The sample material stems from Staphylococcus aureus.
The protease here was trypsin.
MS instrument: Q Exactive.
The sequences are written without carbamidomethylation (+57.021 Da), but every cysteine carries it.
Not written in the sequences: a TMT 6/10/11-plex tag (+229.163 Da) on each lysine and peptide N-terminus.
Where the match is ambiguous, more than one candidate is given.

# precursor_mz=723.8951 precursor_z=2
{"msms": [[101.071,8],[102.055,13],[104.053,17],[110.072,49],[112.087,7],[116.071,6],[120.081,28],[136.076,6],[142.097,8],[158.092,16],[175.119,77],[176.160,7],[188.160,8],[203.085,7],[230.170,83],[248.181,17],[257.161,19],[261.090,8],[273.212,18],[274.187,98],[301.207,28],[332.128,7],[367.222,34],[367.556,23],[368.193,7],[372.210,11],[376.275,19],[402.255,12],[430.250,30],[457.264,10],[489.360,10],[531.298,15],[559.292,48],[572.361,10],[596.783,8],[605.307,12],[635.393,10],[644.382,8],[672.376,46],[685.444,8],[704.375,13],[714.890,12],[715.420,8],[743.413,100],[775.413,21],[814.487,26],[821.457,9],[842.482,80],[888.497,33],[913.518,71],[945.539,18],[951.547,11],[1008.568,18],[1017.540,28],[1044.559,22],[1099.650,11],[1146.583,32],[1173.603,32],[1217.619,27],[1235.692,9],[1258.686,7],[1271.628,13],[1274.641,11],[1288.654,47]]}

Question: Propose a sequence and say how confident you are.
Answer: AEELAVAMEVR
Probability: 0.99

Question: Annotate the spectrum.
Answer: 743.413: b5, 274.187: y2, 230.170: tag ion, 842.482: b6, 175.119: y1, 913.518: b7, 559.292: b3, 672.376: b4, 888.497: y8, 1173.603: b9, 1146.583: y10, 430.250: b2, 301.207: b1, 1017.540: y9, 814.487: a6, 1044.559: b8, 775.413: y7, 257.161: y2-17, 273.212: a1, 104.053: imm. M, 158.092: y1-17, 531.298: a3, 704.375: y6, 102.055: imm. E, 714.890: precursor-18(2+), 402.255: a2, 605.307: y5, 644.382: a4, 715.420: a5, 261.090: internal ME, 112.087: imm. R-17, 332.128: internal AME, 203.085: internal AM

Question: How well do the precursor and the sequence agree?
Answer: The calculated m/z is 723.8948, so the error is +0.4 ppm.

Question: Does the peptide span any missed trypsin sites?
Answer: None present.

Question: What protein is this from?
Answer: Energy-coupling factor transporter transmembrane protein EcfT (ecfT, A0A641A7P8), residues 216 to 226 (other genes whose proteins hold it: 3).